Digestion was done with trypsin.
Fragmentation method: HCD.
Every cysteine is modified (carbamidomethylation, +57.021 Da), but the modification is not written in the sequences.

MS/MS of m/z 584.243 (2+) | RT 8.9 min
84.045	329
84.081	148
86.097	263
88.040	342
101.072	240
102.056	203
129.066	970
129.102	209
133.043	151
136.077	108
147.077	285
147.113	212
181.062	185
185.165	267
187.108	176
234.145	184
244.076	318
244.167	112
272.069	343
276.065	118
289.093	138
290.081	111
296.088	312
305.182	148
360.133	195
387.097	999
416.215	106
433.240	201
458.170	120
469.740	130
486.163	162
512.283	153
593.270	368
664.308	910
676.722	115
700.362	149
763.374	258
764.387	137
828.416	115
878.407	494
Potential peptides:
  ECDVACQASK, probability 99%
PTMs: only the fixed ones
Molecular formula: C44H74N14O19S2
Calculated monoisotopic mass: 1166.4696 Da
Bond coverage: 8 of 9
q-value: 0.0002
Order not shown by the fragments: E1-C2
Explained peaks: 387.10 [b3-H2O], 664.31 [y6], 878.41 [y8], 593.27 [y5], 272.07 [b2-H2O], 88.04 [D immonium], 84.05 [E-H2O immonium], 763.37 [y7], 101.07 [Q immonium], 147.11 [y1], 129.10 [y1-H2O], 102.06 [a1], 433.24 [y4], 360.13 [int ACQ], 234.15 [y2], 486.16 [b4-H2O], 133.04 [C(cam) immonium], 305.18 [y3], 84.08 [K-NH3 immonium], 276.07 [int CD], 290.08 [b2], 416.22 [y4-NH3]